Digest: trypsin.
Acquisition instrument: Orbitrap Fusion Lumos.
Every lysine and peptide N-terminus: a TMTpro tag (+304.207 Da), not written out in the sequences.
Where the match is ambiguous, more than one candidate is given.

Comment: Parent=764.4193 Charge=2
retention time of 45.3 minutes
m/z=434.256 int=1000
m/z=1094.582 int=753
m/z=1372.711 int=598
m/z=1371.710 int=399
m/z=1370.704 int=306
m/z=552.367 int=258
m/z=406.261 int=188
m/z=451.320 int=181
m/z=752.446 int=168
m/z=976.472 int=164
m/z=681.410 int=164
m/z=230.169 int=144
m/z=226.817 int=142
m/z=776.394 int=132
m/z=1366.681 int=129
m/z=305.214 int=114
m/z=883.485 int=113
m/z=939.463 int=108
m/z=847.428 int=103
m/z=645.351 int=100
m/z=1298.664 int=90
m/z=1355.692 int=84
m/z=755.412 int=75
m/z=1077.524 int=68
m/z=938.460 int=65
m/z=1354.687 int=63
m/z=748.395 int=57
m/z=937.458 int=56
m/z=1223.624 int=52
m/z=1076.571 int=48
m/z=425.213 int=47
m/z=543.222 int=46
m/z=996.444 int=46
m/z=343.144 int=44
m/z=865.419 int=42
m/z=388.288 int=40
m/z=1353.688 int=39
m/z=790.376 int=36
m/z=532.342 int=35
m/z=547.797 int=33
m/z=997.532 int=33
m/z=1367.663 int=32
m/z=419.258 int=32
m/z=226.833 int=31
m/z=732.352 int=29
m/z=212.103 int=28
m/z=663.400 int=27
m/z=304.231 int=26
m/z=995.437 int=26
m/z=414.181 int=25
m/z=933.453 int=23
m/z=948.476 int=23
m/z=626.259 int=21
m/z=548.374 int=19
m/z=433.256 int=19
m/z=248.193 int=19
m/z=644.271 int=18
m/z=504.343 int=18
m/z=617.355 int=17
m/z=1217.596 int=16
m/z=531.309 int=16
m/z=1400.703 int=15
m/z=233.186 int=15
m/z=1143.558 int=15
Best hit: EPNMAETK
Confidence in the match: confident
Chemical formula: C53[13C]14H112N12[15N]4O21S; Monoisotopic mass: 1526.8260 Da; Explained intensity: 58%; Backbone bonds with an ion: 7 of 7; Order taken from the database: none
Assignments: 434.256 b1; 1094.582 y7; 552.367 y2; 406.261 a1; 451.320 y1; 752.446 y4; 976.472 b6; 681.410 y3; 776.394 b4; 305.214 cleaved tag; 883.485 y5; 847.428 b5; 645.351 b3; 755.412 precursor-H2O++; 1077.524 b7; 748.395 a4; 1076.571 y7-H2O; 543.222 int(PNMAE); 343.144 int(PNM); 547.797 y7++; 997.532 y6; 212.103 int(PN); 663.400 y3-H2O; 414.181 int(PNMA); 948.476 a6; 644.271 int(PNMAET); 617.355 a3; 531.309 b2